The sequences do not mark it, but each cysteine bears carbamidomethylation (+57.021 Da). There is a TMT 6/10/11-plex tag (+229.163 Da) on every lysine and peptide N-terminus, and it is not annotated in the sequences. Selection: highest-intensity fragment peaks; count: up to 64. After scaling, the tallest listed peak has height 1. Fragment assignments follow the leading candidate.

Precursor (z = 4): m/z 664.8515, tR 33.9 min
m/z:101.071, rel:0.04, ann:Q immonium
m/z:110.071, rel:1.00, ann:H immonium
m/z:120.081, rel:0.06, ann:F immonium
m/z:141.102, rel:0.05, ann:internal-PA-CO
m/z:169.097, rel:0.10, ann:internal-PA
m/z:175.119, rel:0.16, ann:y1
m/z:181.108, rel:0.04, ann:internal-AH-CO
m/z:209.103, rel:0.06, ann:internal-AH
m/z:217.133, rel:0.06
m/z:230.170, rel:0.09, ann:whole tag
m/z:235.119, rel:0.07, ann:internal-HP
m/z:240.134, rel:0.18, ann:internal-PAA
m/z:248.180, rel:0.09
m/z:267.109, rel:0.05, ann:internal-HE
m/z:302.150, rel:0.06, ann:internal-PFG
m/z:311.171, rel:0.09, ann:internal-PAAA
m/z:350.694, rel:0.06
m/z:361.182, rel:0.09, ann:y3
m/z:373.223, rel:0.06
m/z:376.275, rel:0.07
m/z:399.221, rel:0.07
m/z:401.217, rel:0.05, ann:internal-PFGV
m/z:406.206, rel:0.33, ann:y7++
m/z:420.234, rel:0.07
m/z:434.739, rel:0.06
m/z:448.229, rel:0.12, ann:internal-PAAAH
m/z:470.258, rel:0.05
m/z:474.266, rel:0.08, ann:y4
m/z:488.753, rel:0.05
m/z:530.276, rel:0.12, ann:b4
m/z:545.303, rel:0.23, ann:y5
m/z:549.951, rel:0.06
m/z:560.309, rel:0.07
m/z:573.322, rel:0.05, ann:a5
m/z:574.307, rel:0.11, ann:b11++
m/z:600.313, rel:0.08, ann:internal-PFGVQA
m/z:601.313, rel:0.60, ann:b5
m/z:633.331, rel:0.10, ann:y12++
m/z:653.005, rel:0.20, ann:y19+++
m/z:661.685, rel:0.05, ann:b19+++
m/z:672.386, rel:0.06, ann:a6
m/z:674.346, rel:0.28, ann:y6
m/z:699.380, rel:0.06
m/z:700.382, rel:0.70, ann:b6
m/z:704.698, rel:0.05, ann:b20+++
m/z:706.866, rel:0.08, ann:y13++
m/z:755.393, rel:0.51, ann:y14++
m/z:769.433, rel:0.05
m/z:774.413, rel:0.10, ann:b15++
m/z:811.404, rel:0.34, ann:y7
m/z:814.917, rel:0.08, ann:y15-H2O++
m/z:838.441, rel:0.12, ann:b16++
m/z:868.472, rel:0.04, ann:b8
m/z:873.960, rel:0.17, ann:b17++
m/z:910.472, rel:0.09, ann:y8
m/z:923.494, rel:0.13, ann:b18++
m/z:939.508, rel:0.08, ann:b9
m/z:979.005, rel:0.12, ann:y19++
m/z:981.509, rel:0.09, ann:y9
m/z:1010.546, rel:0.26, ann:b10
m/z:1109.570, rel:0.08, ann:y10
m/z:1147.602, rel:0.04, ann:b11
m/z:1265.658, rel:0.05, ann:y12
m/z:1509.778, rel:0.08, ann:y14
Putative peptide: DAGGAVPAAAHPFGVQAVHEALGER 99%
Modifications: only the fixed ones; Molecular formula: C114[13C]4H183N34[15N]O35; Matched intensity: 90%; Neutral mass: 2655.377 Da; Order taken from the database: D1-G4, P7-A8, G14-V15, G23-E24

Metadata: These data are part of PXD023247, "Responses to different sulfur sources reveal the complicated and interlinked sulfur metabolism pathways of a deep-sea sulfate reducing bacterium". This one is from Oceanidesulfovibrio marinus. Sample conditions: run type: fraction series; strain: CS1; material: cells. Enzymatic digestion was performed using trypsin. These are HCD spectra acquired on Q Exactive Plus.